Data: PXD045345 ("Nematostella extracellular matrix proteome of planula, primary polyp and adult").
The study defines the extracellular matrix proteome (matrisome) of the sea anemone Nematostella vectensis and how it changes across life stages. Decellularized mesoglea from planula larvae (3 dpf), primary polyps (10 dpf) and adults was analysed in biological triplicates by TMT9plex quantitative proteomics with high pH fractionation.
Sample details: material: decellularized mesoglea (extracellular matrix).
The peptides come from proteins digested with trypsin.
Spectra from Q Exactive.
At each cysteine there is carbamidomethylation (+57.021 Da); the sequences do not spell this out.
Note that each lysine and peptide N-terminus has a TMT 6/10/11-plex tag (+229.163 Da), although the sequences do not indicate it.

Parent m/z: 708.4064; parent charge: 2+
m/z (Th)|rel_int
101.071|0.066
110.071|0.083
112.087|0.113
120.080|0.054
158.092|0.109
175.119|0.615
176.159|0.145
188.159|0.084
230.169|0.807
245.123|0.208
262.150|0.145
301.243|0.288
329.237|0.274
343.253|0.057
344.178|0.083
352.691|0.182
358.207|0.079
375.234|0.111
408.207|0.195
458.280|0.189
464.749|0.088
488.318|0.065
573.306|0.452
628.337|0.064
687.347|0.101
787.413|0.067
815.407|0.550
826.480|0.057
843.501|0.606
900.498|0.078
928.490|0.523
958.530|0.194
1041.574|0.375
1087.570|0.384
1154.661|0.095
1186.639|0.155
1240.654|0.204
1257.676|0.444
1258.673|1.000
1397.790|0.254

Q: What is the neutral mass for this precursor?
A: Computed: 1414.798 Da. Method: (m/z − 1.00728) × 2.

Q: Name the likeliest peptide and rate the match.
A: VEDNQLIISR [very high]

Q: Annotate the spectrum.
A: 175.119 y1 | 262.150 y2 | 375.234 y3 | 488.318 y4 | 843.501 y7 | 958.530 y8 | 1087.570 y9 | 329.237 b1 | 458.280 b2 | 573.306 b3 | 687.347 b4 | 815.407 b5 | 928.490 b6 | 1041.574 b7 | 1154.661 b8 | 158.092 y1-NH3 | 245.123 y2-NH3 | 358.207 y3-NH3 | 826.480 y7-NH3 | 301.243 a1 | 787.413 a5 | 900.498 a6 | 101.071 Imm-Q | 112.087 Imm-R-NH3 | 230.169 whole tag

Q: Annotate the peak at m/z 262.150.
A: At m/z 262.150: y2, corresponding to the last 2 residues (SR), charge 1+.

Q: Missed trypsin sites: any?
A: None.